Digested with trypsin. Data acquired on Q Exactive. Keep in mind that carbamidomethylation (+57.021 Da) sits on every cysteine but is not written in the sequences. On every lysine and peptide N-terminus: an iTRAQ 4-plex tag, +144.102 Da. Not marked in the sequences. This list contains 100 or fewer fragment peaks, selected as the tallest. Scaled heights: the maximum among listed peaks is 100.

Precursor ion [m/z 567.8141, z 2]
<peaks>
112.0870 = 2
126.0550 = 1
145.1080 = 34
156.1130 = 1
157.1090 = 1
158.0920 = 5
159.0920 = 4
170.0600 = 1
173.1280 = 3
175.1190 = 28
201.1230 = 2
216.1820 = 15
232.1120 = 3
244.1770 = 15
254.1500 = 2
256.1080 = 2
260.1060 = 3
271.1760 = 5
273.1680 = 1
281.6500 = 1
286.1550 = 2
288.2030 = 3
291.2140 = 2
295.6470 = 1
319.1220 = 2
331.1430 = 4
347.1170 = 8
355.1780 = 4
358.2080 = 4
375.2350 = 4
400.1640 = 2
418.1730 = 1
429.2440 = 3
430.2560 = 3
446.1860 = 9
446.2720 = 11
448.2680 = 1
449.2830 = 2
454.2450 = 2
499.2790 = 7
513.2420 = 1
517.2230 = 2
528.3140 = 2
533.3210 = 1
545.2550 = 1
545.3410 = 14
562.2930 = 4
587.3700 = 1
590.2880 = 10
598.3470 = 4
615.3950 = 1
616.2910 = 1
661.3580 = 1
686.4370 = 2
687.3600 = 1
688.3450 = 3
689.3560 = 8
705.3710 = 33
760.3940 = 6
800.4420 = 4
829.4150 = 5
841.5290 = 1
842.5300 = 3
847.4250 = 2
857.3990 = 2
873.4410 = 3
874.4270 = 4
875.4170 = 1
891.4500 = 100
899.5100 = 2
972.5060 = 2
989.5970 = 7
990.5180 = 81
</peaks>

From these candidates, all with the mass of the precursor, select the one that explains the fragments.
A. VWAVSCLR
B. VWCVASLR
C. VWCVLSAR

Choice B (VWCVASLR). b and y ions matched in the spectrum: 7 for A, 13 for B and 9 for C.

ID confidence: near certain, 99%
What each peak is: 175.1190 -> y1 | 288.2030 -> y2 | 375.2350 -> y3 | 446.2720 -> y4 | 545.3410 -> y5 | 705.3710 -> y6 | 891.4500 -> y7 | 244.1770 -> b1 | 430.2560 -> b2 | 590.2880 -> b3 | 689.3560 -> b4 | 760.3940 -> b5 | 847.4250 -> b6 | 157.1090 -> y1-H2O | 158.0920 -> y1-NH3 | 271.1760 -> y2-NH3 | 358.2080 -> y3-NH3 | 429.2440 -> y4-NH3 | 528.3140 -> y5-NH3 | 687.3600 -> y6-H2O | 688.3450 -> y6-NH3 | 873.4410 -> y7-H2O | 874.4270 -> y7-NH3 | 829.4150 -> b6-H2O | 216.1820 -> a1 | 562.2930 -> a3 | 661.3580 -> a4 | 173.1280 -> internal-SL-CO | 201.1230 -> internal-SL | 232.1120 -> internal-CV-CO | 260.1060 -> internal-CV | 319.1220 -> internal-WC-CO | 331.1430 -> internal-CVA | 347.1170 -> internal-WC | 418.1730 -> internal-CVAS | 446.1860 -> internal-WCV | 517.2230 -> internal-WCVA | 112.0870 -> imm(R-NH3) | 159.0920 -> imm(W) | 145.1080 -> tag ion